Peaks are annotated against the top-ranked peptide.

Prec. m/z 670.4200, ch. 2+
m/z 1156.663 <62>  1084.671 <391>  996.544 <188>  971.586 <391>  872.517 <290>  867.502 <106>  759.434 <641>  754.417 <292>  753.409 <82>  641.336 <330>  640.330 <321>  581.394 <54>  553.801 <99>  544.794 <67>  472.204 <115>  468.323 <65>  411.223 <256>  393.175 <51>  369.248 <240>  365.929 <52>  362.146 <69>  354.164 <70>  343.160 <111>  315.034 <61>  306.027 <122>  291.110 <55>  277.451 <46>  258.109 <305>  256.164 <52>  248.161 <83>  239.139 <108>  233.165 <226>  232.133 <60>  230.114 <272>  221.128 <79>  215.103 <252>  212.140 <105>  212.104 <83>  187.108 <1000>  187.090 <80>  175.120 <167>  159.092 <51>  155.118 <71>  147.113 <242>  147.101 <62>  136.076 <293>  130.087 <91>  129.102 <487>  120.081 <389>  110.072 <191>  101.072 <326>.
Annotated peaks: 175.12 is y1 +R; 759.43 is y7; 872.52 is y8 +L; 971.59 is y9 +V; 1084.67 is y10 +L; 256.16 is b2 +[+26.0157]-TK; 369.25 is b3 +L; 468.32 is b4 +V; 581.39 is b5 +L; 239.14 is b2-17
Rank 1: [+26.0157]-TKLVLPSLISSR (confidence 0.35)

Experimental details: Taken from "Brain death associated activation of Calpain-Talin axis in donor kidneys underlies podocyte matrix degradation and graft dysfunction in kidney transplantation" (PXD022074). Sample source (organism): Homo sapiens. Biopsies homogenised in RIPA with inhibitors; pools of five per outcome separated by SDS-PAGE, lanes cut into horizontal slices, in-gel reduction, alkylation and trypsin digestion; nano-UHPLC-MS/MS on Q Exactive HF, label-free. Sample conditions: run type: fraction series; material: kidney cortex biopsy, pooled; fraction: gel slice 13. Peptides were produced with trypsin as the protease. Acquired on Q Exactive HF.